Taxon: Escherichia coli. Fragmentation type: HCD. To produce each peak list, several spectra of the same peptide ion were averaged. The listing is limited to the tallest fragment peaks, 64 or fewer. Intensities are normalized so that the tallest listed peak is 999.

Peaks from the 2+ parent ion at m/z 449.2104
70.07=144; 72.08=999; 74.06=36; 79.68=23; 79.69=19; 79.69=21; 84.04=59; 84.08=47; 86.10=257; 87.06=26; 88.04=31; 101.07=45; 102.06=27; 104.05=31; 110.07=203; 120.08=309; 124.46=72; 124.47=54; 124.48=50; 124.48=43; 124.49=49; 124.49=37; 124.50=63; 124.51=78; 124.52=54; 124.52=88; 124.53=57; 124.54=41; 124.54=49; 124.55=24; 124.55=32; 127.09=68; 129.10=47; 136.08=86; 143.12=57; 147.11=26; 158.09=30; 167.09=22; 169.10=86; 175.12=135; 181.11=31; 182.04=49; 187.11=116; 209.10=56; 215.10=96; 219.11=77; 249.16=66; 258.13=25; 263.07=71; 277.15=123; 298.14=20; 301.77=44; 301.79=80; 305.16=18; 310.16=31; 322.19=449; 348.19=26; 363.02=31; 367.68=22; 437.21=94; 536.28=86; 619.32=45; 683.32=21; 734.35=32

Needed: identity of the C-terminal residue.
Arginine, i.e. R.

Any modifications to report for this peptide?
Yes. Modification entry: oxidation on M3.

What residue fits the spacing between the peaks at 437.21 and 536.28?
They sit 99.07 apart, and that matches valine (V) (residue mass 99.07).

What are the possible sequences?
VDM[Oxidation]VDFR (high, 99%)

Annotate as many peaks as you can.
{"immonium V": 72.08, "immonium D": 88.04, "immonium M": 104.05, "immonium F": 120.08, "y1-NH3": 158.09, "y1": 175.12, "a2": 187.11, "b2": 215.10, "internal DM[Oxidation]": 263.07, "b3-CH4SO": 298.14, "y2-NH3": 305.16, "y2": 322.19, "y3": 437.21, "y4": 536.28, "y5-CH4SO": 619.32, "y5": 683.32, "y6-CH4SO": 734.35}